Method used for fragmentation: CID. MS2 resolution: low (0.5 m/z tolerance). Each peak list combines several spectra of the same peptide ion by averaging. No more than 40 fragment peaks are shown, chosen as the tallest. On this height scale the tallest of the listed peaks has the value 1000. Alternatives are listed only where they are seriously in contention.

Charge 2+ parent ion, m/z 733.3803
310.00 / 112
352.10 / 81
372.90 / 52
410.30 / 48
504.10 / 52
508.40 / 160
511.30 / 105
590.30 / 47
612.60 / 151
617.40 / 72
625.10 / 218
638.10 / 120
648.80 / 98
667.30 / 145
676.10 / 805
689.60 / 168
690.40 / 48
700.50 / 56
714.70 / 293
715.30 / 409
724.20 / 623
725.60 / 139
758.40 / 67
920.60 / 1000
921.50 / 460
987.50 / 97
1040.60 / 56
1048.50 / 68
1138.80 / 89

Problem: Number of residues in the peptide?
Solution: The peptide is 13 residues long.

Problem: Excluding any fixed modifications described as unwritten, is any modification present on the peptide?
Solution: No modifications to list.

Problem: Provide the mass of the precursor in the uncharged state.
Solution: 1464.746 Da [(m/z − 1.00728) × 2].

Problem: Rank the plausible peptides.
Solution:
#1 DTNSKPSVEVVYK 0.99

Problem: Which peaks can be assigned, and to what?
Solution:
ion	m/z
y8	920.60
y12^2	676.10
p-18^2	724.20
y8+i	921.50
b6-18 or y11^2	625.10
y4	508.40
y2	310.00
y9	1048.50
b10-17	1040.60

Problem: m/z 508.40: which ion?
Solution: m/z 508.40, ion y4, the last 4 residues (VVYK), charge 1+.

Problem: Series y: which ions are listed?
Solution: y2, y4, y8, y9 and y12.

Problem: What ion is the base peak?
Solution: m/z: 920.60 | Ion: y8 | Description: the last 8 residues (PSVEVVYK), charge 1+

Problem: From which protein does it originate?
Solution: Large ribosomal subunit protein mL53 (mrpl44, P62506), residues 52 to 64.